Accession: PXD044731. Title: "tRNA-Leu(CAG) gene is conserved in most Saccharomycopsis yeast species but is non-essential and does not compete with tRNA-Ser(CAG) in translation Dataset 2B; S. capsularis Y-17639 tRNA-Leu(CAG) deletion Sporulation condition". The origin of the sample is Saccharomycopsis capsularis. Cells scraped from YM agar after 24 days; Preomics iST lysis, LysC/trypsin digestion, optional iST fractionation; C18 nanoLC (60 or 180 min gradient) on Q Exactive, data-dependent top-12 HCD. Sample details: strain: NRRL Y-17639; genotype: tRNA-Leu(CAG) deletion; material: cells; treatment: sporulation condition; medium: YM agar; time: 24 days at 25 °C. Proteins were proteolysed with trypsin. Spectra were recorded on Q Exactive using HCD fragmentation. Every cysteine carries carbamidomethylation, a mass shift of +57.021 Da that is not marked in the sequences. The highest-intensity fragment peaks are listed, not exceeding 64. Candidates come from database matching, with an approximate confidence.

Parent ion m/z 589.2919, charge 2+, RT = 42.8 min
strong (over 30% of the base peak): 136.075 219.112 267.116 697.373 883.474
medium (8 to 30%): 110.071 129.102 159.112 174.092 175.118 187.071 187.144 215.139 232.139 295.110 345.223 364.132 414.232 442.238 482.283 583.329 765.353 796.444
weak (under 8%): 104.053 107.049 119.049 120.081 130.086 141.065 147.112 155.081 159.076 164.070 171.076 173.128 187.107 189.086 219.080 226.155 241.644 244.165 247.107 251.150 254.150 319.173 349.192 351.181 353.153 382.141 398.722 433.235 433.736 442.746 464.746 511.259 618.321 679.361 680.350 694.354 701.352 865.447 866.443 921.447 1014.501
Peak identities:
175.12 y1 +R
232.14 y2 +G
345.22 y3 +L
482.28 y4 +H
583.33 y5 +T
697.37 y6 +N
349.19 y6++
796.44 y7 +V
398.72 y7++
883.47 y8 +S
442.24 y8++
1014.50 y9 +M
295.11 b2 +YM
382.14 b3 +S
679.36 y6-H2O
680.35 y6-NH3
865.45 y8-H2O
866.44 y8-NH3
433.24 y8-H2O++
364.13 b3-H2O
267.12 a2
159.11 int. SV-CO
187.11 int. SV
219.08 int. MS
251.15 int. HL
353.15 int. NTH
104.05 imm M
110.07 imm H
136.08 imm Y
Matches:
- YMSVNTHLGR | 99%
Mods: none | Elemental formula: C50H80N16O15S | Explained intensity: 60% | From protein: non-specific serine/threonine protein kinase (DASC09_034890, A0AAV5QNY8) | Precursor neutral mass: 1176.569 Da | Order not fixed by the main ion series: none